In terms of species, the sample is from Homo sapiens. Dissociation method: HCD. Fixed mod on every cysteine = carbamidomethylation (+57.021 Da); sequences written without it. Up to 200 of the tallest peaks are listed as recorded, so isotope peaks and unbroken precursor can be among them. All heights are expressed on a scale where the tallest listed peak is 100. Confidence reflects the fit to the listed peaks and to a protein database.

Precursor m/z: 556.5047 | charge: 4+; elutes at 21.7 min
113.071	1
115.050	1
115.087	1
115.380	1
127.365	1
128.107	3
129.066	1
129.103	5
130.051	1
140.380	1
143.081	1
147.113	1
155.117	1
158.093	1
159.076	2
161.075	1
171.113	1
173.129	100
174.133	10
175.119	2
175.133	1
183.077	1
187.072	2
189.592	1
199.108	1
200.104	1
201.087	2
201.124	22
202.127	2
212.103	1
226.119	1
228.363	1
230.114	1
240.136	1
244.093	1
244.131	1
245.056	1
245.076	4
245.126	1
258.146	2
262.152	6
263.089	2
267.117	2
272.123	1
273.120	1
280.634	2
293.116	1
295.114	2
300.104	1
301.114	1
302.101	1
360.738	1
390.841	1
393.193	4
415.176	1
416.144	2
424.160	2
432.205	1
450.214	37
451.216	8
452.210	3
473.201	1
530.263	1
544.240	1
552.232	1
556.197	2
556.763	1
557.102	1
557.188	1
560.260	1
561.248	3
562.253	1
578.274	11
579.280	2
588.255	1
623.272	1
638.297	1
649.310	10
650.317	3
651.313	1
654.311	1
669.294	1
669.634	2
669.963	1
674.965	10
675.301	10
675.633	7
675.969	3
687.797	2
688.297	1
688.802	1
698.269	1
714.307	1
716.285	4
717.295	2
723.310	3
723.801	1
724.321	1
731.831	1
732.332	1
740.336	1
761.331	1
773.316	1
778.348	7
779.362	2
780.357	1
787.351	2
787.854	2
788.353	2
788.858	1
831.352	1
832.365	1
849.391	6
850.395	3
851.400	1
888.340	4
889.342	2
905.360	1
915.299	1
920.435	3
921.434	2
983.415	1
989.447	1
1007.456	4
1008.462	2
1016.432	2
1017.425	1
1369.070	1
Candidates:
1. SLGGGEDKGDGDKSAAEAQGMSR (firm)
PTMs: none; Monoisotopic mass: 2221.9870 Da; Explained intensity: 80%; Cleavages seen: 14 of 22; Protein: Complexin-3 (CPLX3, Q8WVH0); Organism: Homo sapiens; Stretches of unproven order: S1-L2, G4-K8, G9-D10, G11-K13
Labelled peaks:
| m/z | ion |
|---|---|
| 173.129 | a2 |
| 450.214 | y4 |
| 201.124 | b2 |
| 578.274 | y5 |
| 649.310 | y6 |
| 174.133 | a2 iso1 |
| 674.965 | y21+++ |
| 675.301 | y21+++ iso1 |
| 451.216 | y4 iso1 |
| 778.348 | y7 |
| 675.633 | y21+++ iso2 |
| 849.391 | y8 |
| 262.152 | y2 |
| 393.193 | y3 |
| 1007.456 | y10 |
| 245.076 | int ED |
| 650.317 | y6 iso1 |
| 561.248 | y5-NH3 |
| 850.395 | y8 iso1 |
| 675.969 | y21+++ iso3 |
| 920.435 | y9 |
| 579.280 | y5 iso1 |
| 258.146 | b3 |
| 202.127 | b2 iso1 |
| 787.854 | b17++ |
| 187.072 | int GE |
| 175.119 | y1 |
| 1016.432 | b22-NH3++ |
| 788.353 | b17++ iso1 |
| 921.434 | y9 iso1 |
| 1008.462 | y10 iso1 |
| 201.087 | int AE |
| 159.076 | int SA |
| 280.634 | y5-H2O++ |
| 200.104 | int AQ |
| 788.858 | b17++ iso2 |
| 171.113 | int LG |
| 301.114 | int GGGE |
| 560.260 | y5-H2O |
| 989.447 | y10-H2O |
| 245.126 | y2-NH3 |
| 244.131 | int DK |
| 183.077 | int AE-H2O |
| 851.400 | y8 iso2 |
| 761.331 | y7-NH3 |
| 562.253 | y5-NH3 iso1 |
| 302.101 | int GED |
| 432.205 | y4-H2O |
| 740.336 | y15++ |
| 654.311 | y13++ |
| 158.093 | y1-NH3 |
| 212.103 | int SAA-H2O |
| 230.114 | int SAA |
| 244.093 | int GGE |
| 272.123 | int AAE |
| 240.136 | b3-H2O |
| 143.081 | int AA |
| 115.087 | int AA-CO |
| 115.050 | int GG |